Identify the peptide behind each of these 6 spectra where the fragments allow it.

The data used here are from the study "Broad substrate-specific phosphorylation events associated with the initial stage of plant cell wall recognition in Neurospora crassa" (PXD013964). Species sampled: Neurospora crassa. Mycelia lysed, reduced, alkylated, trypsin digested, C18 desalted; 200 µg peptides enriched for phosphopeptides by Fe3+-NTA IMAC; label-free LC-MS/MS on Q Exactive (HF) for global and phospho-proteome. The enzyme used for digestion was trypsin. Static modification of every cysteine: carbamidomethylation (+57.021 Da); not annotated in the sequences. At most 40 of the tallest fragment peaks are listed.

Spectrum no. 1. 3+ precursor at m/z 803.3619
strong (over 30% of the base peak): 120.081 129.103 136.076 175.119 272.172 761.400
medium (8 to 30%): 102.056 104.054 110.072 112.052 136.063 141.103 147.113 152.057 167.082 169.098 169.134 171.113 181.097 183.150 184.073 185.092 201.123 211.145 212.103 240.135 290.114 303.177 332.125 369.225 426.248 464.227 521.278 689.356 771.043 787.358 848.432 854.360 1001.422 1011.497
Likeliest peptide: RTS[Phospho]VFGGSFYGSAYSPSIAMSR
Match confidence: about even
Close rivals: RT[Phospho]SVFGGSFYGSAYSPSIAMSR (less likely)
Precursor neutral mass: 2407.064 Da
Annotation, taking the likeliest candidate: [(175.119, "y1"), (464.227, "y4"), (761.400, "y7"), (848.432, "y8"), (1011.497, "y9"), (426.248, "b4-H3PO4"), (854.360, "b8-H2O"), (1001.422, "b9-H2O"), (167.082, "SP-H2O internal"), (185.092, "SP internal"), (201.123, "SI internal"), (104.054, "immonium M"), (120.081, "immonium F"), (136.076, "immonium Y")]

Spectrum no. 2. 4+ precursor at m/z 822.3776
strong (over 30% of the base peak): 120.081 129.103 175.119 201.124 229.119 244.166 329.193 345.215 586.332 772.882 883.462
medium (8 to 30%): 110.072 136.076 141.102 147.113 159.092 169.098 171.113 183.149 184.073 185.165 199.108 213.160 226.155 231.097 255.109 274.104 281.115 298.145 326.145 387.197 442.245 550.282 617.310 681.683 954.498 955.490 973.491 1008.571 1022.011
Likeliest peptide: SSS[Phospho]PTAAATPTPSASKPSSGFDDDAWDVKPTK
Match confidence: less likely
Close rivals: SSSPTAAAT[Phospho]PTPSASKPSSGFDDDAWDVKPTK (less likely); S[Phospho]SSPTAAATPTPSASKPSSGFDDDAWDVKPTK (less likely); SSSPTAAATPT[Phospho]PSASKPSSGFDDDAWDVKPTK (less likely)
Precursor neutral mass: 3285.481 Da
Annotation, taking the likeliest candidate: [(147.113, "y1"), (345.215, "y3"), (129.103, "y1-H2O"), (120.081, "immonium F"), (159.092, "immonium W")]

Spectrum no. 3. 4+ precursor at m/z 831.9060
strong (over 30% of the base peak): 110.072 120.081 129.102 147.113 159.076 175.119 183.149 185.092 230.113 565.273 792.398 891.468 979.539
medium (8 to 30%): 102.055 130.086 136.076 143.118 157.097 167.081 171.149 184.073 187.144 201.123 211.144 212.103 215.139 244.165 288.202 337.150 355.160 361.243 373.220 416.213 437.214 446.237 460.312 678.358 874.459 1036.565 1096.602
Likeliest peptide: DALHQLNVPLPSTS[Phospho]PNTSFEGDVDHIVTLK
Match confidence: about even
Close rivals: DALHQLNVPLPS[Phospho]TSPNTSFEGDVDHIVTLK (less likely); DALHQLNVPLPSTSPNTS[Phospho]FEGDVDHIVTLK (less likely); DALHQLNVPLPST[Phospho]SPNTSFEGDVDHIVTLK (less likely)
Precursor neutral mass: 3323.595 Da
Annotation, taking the likeliest candidate: [(147.113, "y1"), (361.243, "y3"), (460.312, "y4"), (1096.602, "y10"), (437.214, "b4"), (565.273, "b5"), (678.358, "b6"), (792.398, "b7"), (891.468, "b8"), (446.237, "b8^2"), (129.102, "y1-H2O"), (130.086, "y1-NH3"), (159.076, "a2"), (157.097, "PS-CO internal"), (167.081, "PS-H2O internal"), (183.149, "PL-CO internal"), (185.092, "PS internal"), (187.144, "TL-CO internal"), (201.123, "VT internal"), (211.144, "PL internal"), (212.103, "PN internal"), (215.139, "TL internal"), (102.055, "immonium E"), (110.072, "immonium H"), (120.081, "immonium F")]

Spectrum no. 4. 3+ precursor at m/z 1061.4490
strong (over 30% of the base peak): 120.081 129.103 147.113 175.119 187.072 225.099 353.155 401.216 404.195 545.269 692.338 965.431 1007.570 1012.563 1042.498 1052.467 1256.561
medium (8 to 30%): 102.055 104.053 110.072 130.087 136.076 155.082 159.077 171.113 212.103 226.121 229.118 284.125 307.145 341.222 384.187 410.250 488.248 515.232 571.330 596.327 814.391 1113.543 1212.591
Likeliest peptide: RALS[Phospho]GESMLDAVEGEDGEGFSGSEFGSPER
Match confidence: about even
Close rivals: RALSGES[Phospho]MLDAVEGEDGEGFSGSEFGSPER (less likely)
Precursor neutral mass: 3181.325 Da
Annotation, taking the likeliest candidate: [(175.119, "y1"), (401.216, "y3"), (488.248, "y4"), (545.269, "y5"), (692.338, "y6"), (965.431, "y9"), (1052.467, "y10"), (1256.561, "y12"), (384.187, "y3-NH3"), (410.250, "b4-H3PO4"), (814.391, "b8-H3PO4"), (1042.498, "b10-H3PO4"), (1113.543, "b11-H3PO4"), (159.077, "GE-CO internal"), (171.113, "AV internal"), (187.072, "GE internal"), (229.118, "LD internal"), (102.055, "immonium E"), (104.053, "immonium M"), (120.081, "immonium F")]

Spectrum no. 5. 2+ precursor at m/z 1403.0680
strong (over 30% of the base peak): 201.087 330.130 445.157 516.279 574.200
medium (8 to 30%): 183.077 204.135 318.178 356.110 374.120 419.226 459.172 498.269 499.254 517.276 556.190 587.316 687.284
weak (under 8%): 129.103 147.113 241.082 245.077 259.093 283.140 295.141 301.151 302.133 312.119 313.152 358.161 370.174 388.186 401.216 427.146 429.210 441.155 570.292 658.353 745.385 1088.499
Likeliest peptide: [Acetyl]-SAEEDLIDYS[Phospho]DDELNNDSAAPTNGK
Match confidence: more likely than not
Close rivals: [Acetyl]-SAEEDLIDY[Phospho]SDDELNNDSAAPTNGK (less likely)
Precursor neutral mass: 2804.121 Da
Annotation, taking the likeliest candidate: [(147.113, "y1"), (204.135, "y2"), (318.178, "y3"), (419.226, "y4"), (516.279, "y5"), (587.316, "y6"), (658.353, "y7"), (745.385, "y8"), (1088.499, "y11"), (201.087, "b2"), (330.130, "b3"), (459.172, "b4"), (574.200, "b5"), (687.284, "b6"), (129.103, "y1-H2O"), (301.151, "y3-NH3"), (401.216, "y4-H2O"), (498.269, "y5-H2O"), (499.254, "y5-NH3"), (570.292, "y6-NH3"), (183.077, "b2-H2O"), (312.119, "b3-H2O"), (556.190, "b5-H2O"), (302.133, "a3"), (241.082, "EE-H2O internal"), (245.077, "ED internal"), (259.093, "EE internal"), (295.141, "PTN-H2O internal"), (313.152, "PTN internal"), (356.110, "EED-H2O internal"), (358.161, "EDL internal"), (370.174, "PTNG internal"), (374.120, "EED internal"), (445.157, "AEED internal")]

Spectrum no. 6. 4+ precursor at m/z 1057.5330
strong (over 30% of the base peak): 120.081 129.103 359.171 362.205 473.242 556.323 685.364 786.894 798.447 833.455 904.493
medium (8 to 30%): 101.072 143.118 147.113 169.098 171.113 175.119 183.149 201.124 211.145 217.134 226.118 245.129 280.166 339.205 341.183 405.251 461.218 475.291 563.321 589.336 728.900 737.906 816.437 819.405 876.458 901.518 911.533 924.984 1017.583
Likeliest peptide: KYTGLPLQPSQPIATTELEDPFLDPPTS[Phospho]AQLIEGPVQR
Match confidence: about even
Close rivals: KYTGLPLQPSQPIATTELEDPFLDPPT[Phospho]SAQLIEGPVQR (less likely)
Precursor neutral mass: 4226.103 Da
Annotation, taking the likeliest candidate: [(175.119, "y1"), (556.323, "y5"), (685.364, "y6"), (798.447, "y7"), (911.533, "y8"), (786.894, "y14^2"), (563.321, "b5"), (901.518, "b8"), (737.906, "y14-H3PO4^2"), (904.493, "b17-H2O^2"), (339.205, "PLQ internal"), (473.242, "DPFL internal"), (101.072, "immonium Q"), (120.081, "immonium F")]